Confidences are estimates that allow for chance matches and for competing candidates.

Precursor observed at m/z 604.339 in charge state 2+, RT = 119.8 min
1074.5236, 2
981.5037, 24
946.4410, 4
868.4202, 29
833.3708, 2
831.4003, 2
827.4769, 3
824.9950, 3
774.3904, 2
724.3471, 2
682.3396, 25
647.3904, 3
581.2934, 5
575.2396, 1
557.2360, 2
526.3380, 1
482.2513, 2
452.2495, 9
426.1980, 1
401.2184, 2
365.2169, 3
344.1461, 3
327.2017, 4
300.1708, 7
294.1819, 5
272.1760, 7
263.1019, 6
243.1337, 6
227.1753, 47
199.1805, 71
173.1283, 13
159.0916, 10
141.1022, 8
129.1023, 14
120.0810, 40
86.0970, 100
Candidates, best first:
1) LIIWTESAFK, probability 99%
Modified residues: none; Elemental formula: C59H90N12O15; Calculated mass: 1206.6649 Da; Share of listed intensity explained: 86%; Cleavages seen: 7 of 9; Measured neutral mass: 1206.663 Da; Order not shown by the fragments: F9-K10
Fragment assignments: 86.0970 (immonium L/I) | 120.0810 (immonium F) | 129.1023 (y1-H2O) | 159.0916 (immonium W) | 199.1805 (a2) | 227.1753 (b2) | 272.1760 (IW-CO internal) | 294.1819 (y2) | 300.1708 (IW internal) | 365.2169 (y3) | 401.2184 (IWT internal) | 426.1980 (y7-NH3++) | 452.2495 (y4) | 482.2513 (y8-H2O++) | 526.3380 (b4) | 581.2934 (y5) | 682.3396 (y6) | 868.4202 (y7) | 981.5037 (y8)

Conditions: Sample from Caenorhabditis elegans. Sample conditions: material: whole worms; extract: tryptic digest of worm lysate. Protease: trypsin. Instrument for these spectra: Q Exactive.